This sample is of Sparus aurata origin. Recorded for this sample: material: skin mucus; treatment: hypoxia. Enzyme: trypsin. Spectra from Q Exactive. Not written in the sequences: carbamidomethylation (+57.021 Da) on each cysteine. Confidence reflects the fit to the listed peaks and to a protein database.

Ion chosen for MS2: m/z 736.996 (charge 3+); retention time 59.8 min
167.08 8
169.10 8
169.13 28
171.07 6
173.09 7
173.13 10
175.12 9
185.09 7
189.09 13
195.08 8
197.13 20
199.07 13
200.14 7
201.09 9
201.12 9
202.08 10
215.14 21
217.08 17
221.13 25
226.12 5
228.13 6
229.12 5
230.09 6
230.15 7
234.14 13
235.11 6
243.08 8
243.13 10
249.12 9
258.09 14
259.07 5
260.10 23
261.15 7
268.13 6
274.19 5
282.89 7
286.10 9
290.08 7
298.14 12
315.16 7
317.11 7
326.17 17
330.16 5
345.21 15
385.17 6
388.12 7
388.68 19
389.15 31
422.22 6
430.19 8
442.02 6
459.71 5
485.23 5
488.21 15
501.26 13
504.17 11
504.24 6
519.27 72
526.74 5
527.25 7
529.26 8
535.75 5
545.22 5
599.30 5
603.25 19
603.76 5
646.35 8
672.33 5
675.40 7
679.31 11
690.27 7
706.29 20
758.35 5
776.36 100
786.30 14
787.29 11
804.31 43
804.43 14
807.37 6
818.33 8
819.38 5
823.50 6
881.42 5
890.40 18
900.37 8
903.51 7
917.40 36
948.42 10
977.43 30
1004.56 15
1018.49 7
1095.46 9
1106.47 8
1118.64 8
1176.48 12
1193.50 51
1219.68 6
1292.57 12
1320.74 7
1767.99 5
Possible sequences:
- VCEVDSNIVSESNPCPSTSK: very high, 99%
Elemental formula: C88H145N25O37S2
Calculated monoisotopic mass: 2207.9675 Da
Explained intensity: 57%
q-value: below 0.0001
Source protein: SUEL-type lectin domain-containing protein (LOC115584335, A0A671U3B8)
Residues: 113-132
Order taken from the database: V1-C2, D5-S6, S17-T18, S19-K20
Assignments:
| m/z | ion |
|---|---|
| 167.08 | internal-PS-H2O |
| 171.07 | internal-ST-H2O |
| 185.09 | internal-PS |
| 189.09 | internal-ST |
| 199.07 | internal-SE-H2O |
| 200.14 | internal-NI-CO |
| 201.12 | internal-EV-CO |
| 202.08 | internal-SN |
| 217.08 | internal-SE |
| 228.13 | internal-NI |
| 229.12 | internal-EV |
| 230.09 | internal-PC-CO |
| 234.14 | y2 |
| 258.09 | internal-PC |
| 260.10 | b2 |
| 290.08 | internal-CE |
| 315.16 | internal-SNI |
| 317.11 | internal-DSN |
| 388.68 | y7++ |
| 389.15 | b3 |
| 422.22 | y4 |
| 430.19 | internal-DSNI |
| 488.21 | b4 |
| 501.26 | y5-H2O |
| 504.17 | internal-CEVD |
| 519.27 | y5 |
| 679.31 | y6 |
| 690.27 | b6 |
| 758.35 | y7-H2O |
| 776.36 | y7 |
| 786.30 | b7-H2O |
| 787.29 | b7-NH3 |
| 804.31 | b7 |
| 890.40 | y8 |
| 900.37 | b8-NH3 |
| 917.40 | b8 |
| 977.43 | y9 |
| 1106.47 | y10 |
| 1176.48 | y11-NH3 |
| 1193.50 | y11 |
| 1292.57 | y12 |